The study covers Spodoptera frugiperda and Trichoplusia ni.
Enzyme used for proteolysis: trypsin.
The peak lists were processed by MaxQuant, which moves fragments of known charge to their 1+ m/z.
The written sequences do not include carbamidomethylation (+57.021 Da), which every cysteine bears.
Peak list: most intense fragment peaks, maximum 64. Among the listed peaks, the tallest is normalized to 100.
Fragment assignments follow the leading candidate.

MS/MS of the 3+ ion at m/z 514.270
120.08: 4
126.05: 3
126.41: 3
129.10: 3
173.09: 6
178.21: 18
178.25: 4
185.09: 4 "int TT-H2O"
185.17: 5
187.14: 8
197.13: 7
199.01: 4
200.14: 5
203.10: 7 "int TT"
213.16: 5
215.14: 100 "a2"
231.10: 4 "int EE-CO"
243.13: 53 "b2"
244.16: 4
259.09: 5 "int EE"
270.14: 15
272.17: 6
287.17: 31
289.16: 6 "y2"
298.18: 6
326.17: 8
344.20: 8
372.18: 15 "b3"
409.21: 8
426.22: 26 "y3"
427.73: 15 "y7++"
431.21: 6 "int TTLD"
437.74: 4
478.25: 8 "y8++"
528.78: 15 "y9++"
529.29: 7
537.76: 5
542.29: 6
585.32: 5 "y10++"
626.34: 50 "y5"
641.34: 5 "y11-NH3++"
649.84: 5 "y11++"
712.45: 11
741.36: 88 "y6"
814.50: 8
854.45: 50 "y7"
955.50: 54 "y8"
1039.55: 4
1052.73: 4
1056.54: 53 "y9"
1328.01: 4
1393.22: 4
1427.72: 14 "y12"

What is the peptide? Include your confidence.
LEELTTLDLSHNR, probability 99%

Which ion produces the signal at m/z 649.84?
You are looking at y11++ at m/z 649.84, which corresponds to the last 11 residues (ELTTLDLSHNR), charge 2+.

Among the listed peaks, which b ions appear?
b2 and b3.

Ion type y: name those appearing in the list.
y2, y3, y5, y6, y7, y8, y9, y10, y11 and y12.